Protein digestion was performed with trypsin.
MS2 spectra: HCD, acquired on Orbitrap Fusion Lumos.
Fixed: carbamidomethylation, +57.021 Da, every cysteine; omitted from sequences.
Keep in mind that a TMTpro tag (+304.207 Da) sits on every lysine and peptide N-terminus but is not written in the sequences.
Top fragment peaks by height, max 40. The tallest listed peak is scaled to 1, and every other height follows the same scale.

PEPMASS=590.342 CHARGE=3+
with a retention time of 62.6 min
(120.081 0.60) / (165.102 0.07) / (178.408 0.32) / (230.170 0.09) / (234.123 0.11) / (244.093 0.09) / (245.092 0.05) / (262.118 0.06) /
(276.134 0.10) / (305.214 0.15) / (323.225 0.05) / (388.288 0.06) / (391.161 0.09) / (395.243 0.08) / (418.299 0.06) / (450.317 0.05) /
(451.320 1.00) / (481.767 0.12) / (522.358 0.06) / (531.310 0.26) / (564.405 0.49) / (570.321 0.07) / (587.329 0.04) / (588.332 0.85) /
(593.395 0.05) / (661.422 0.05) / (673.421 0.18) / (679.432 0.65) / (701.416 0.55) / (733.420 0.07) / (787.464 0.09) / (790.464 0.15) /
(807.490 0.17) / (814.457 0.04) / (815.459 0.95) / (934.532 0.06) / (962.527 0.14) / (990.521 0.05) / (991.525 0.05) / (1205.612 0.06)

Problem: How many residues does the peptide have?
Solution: 10 residues long.

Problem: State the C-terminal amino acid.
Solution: K, that is, lysine.

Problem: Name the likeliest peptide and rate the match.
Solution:
1. PEGLNFQDLK (confidence 0.99)

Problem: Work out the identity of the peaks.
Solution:
451.32 y1
564.41 y2
679.43 y3
807.49 y4
531.31 b2
588.33 b3
701.42 b4
815.46 b5
962.53 b6
1205.61 b8
661.42 y3-18
790.46 y4-17
395.24 y4-18^2
570.32 b3-18
673.42 a4
787.46 a5
934.53 a6
234.12 internal-NF-28
244.09 internal-QD
262.12 internal-NF
276.13 internal-FQ
391.16 internal-FQD
120.08 immonium F
305.21 cleaved tag